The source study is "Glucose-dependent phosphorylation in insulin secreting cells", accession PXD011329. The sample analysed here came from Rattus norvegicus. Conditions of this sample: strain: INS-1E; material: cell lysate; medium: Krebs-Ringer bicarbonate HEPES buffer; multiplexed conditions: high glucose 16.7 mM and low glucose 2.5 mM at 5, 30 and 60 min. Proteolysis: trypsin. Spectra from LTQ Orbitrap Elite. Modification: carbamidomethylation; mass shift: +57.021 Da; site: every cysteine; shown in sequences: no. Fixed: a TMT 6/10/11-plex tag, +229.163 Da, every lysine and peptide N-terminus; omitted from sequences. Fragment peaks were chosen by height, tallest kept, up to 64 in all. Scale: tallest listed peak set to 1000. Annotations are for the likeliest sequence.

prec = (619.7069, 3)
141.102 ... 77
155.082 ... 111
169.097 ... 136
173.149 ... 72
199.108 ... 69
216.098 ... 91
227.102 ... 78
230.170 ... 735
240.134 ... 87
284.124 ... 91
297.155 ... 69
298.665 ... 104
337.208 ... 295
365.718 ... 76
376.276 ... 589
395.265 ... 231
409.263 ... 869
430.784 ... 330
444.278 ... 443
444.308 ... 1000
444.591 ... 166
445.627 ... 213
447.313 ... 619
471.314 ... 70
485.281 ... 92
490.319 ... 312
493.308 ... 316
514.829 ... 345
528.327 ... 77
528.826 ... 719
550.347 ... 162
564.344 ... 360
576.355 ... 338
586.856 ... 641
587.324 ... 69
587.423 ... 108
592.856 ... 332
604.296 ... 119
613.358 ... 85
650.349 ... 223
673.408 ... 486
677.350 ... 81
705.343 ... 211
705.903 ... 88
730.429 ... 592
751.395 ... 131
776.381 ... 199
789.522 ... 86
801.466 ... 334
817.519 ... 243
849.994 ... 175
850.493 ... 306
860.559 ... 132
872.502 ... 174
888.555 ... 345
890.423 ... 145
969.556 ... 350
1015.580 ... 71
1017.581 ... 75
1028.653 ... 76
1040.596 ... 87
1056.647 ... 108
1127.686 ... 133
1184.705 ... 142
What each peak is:
m/z 376.276: y1+ +K
m/z 447.313: y2+ +A
m/z 576.355: y3+ +E
m/z 673.408: y4+ +P
m/z 337.208: y4++
m/z 730.429: y5+ +G
m/z 365.718: y5++
m/z 801.466: y6+ +A
m/z 872.502: y7+ +A
m/z 969.556: y8+ +P
m/z 485.281: y8++
m/z 1040.596: y9+ +A
m/z 587.423: b1+ +K
m/z 817.519: b3+ +TE
m/z 409.263: b3++
m/z 888.555: b4+ +A
m/z 493.308: b5++ +P
m/z 1056.647: b6+ +A
m/z 528.826: b6++
m/z 1127.686: b7+ +A
m/z 564.344: b7++
m/z 1184.705: b8+ +G
m/z 592.856: b8++
m/z 705.903: b10++ +PE
m/z 789.522: a3+
m/z 860.559: a4+
m/z 1028.653: a6+
m/z 141.102: internal-AP-CO
m/z 155.082: internal-GP
m/z 169.097: internal-AP
m/z 199.108: internal-PE-CO
m/z 227.102: internal-PE
m/z 240.134: internal-APA
m/z 284.124: internal-GPE
m/z 297.155: internal-PAAG
m/z 230.170: cleaved tag
Hits: {"KTEAPAAGPEAK": "99%"}
Formula: C74[13C]12H144N17[15N]3O24; Cleavages seen: 10 of 11; Protein: Brain acid soluble protein 1 (Basp1, Q05175); Species: Rattus norvegicus; Measured neutral mass: 1856.099 Da; Residues the ladder does not order: T2-E3